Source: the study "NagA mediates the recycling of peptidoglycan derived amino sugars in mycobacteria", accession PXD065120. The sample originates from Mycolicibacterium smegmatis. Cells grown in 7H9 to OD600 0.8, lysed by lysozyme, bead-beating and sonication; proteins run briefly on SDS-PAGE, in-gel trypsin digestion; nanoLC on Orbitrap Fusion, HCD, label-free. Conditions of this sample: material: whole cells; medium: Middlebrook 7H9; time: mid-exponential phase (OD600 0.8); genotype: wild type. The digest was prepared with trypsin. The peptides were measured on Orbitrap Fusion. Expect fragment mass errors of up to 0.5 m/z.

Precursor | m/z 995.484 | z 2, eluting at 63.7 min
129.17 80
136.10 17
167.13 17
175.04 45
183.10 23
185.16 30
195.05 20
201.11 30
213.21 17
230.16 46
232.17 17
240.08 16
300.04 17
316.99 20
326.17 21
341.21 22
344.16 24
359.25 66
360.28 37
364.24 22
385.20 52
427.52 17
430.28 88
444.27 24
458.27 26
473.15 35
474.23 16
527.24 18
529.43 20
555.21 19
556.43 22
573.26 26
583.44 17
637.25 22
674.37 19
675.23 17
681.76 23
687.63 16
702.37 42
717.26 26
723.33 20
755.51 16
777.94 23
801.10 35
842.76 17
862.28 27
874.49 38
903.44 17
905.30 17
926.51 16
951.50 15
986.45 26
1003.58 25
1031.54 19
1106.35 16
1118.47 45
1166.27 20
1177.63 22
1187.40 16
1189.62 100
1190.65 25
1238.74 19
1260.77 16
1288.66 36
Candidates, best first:
1. TKEVDEVADESLEDLAAR - firm, 99%
Calculated mass: 1988.9538 Da
Intensity explained: 40%
Backbone bonds with an ion: 13 of 17
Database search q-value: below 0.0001
Protein match: dUTPase (MSMEI_5183, I7G7C4)
Protein positions: 12-29
Protein's organism: Mycolicibacterium smegmatis
Labelled peaks: 175.04 y1; 213.21 b2-NH3; 230.16 b2; 341.21 b3-H2O; 359.25 b3; 430.28 y4; 458.27 b4; 555.21 b5-H2O; 573.26 b5; 674.37 y6; 702.37 b6; 723.33 b13++; 874.49 y8; 1003.58 y9; 1118.47 y10; 1189.62 y11; 1190.65 y11 13C; 1288.66 y12